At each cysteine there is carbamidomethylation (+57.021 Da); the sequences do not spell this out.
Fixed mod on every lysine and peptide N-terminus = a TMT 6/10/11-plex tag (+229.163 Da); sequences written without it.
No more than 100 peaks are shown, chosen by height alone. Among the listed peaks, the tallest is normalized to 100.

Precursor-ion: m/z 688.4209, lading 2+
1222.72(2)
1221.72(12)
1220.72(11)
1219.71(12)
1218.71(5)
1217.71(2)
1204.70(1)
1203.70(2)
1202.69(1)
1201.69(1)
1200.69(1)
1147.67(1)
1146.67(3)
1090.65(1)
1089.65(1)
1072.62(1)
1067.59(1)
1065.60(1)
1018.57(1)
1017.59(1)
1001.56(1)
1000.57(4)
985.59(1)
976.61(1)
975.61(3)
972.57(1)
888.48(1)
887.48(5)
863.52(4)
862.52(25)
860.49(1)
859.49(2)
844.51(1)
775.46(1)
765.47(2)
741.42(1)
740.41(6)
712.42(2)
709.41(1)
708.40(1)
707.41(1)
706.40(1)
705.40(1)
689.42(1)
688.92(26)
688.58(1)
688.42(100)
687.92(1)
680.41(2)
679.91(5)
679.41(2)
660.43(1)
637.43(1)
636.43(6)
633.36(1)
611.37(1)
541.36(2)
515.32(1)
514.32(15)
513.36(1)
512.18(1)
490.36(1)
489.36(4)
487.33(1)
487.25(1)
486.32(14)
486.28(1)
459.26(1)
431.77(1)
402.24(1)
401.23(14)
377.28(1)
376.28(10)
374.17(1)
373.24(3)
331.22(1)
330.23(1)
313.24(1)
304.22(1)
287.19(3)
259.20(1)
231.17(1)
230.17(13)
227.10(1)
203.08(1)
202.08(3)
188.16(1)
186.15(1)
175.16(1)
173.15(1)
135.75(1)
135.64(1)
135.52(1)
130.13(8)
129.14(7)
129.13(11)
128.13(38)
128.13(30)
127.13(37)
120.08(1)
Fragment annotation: 120.08 (imm F); 127.13 (reporter ion); 128.13 (reporter ion); 128.13 (reporter ion); 129.13 (reporter ion); 129.14 (reporter ion); 130.13 (reporter ion); 227.10 (internal PE); 230.17 (tag ion); 231.17 (tag ion isotope); 259.20 (a1+); 287.19 (b1+); 373.24 (a2+); 374.17 (internal PEF); 376.28 (y1+); 377.28 (y1+ isotope); 401.23 (b2+); 402.24 (b2+ isotope); 431.77 (y5++); 486.32 (a3+); 487.25 (internal LPEF); 487.33 (a3+ isotope); 489.36 (y2+); 490.36 (y2+ isotope); 514.32 (b3+); 515.32 (b3+ isotope); 611.37 (b4+); 636.43 (y3+); 637.43 (y3+ isotope); 679.41 (precursor-H2O++); 679.91 (precursor-NH3++); 680.41 (precursor-NH3++ isotope); 688.42 (precursor++); 688.92 (precursor++ isotope); 689.42 (precursor++ 2nd isotope); 712.42 (a5+); 740.41 (b5+); 741.42 (b5+ isotope); 765.47 (y4+); 844.51 (y5-H2O+); 859.49 (a6+); 860.49 (a6+ isotope); 862.52 (y5+); 863.52 (y5+ isotope); 887.48 (b6+); 888.48 (b6+ isotope); 972.57 (a7+); 975.61 (y6+); 976.61 (y6+ isotope); 1000.57 (b7+); 1001.56 (b7+ isotope); 1072.62 (y7-NH3+); 1089.65 (y7+); 1090.65 (y7+ isotope)
Top candidate: GNLPEFLK, confident, 99%
Mods: only the fixed ones
Chemical formula: C59[13C]8H108N12[15N]2O16
Theoretical neutral mass: 1374.8277 Da
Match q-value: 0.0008
Protein: Malate synthase (aceB, A0A411DK20)
Location: 55-62

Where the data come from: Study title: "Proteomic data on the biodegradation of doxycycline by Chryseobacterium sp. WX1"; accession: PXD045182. The sample under study is from Chryseobacterium sp. P567. Recorded for this sample: strain: WX1; material: cells; time: 24 h; medium: doxycycline degradation medium. Digestion was done with trypsin. Fragmentation: HCD; instrument: Orbitrap Exploris 480.